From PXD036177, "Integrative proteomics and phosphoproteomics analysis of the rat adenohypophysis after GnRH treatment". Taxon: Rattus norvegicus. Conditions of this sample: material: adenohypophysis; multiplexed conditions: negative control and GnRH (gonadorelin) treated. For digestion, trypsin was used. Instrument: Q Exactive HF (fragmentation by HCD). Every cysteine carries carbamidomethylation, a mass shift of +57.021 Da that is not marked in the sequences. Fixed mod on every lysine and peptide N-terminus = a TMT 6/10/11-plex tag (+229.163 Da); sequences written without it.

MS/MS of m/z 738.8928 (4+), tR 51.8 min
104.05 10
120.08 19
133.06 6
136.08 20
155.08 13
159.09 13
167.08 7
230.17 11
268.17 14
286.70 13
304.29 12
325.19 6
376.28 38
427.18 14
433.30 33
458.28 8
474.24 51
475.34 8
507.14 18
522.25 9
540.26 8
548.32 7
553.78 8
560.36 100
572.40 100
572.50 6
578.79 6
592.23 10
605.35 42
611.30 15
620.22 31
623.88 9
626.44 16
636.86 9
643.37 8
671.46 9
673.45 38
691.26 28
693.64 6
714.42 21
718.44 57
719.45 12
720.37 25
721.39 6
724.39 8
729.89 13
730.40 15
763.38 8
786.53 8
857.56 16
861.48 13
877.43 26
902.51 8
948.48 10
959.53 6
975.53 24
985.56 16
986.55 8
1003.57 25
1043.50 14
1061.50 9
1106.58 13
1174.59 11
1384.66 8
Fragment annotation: 104.05 M immonium | 120.08 F immonium | 159.09 W immonium | 230.17 whole tag | 286.70 y3^2 | 376.28 y1 | 475.34 y2 | 572.40 y3 | 671.46 y4 | 763.38 b4 | 857.56 y5 | 877.43 b5 | 1043.50 b7-18 | 1061.50 b7 | 1174.59 b8
Sequence: QFEENPSIISDLTGTSM(ox)WVPVK - strong, 90%
Modifications: oxidation on M17
Monoisotopic mass: 2951.5356 Da
Precursor error: +2.2 ppm
Intensity explained: 26%
Bonds covered: 9 of 21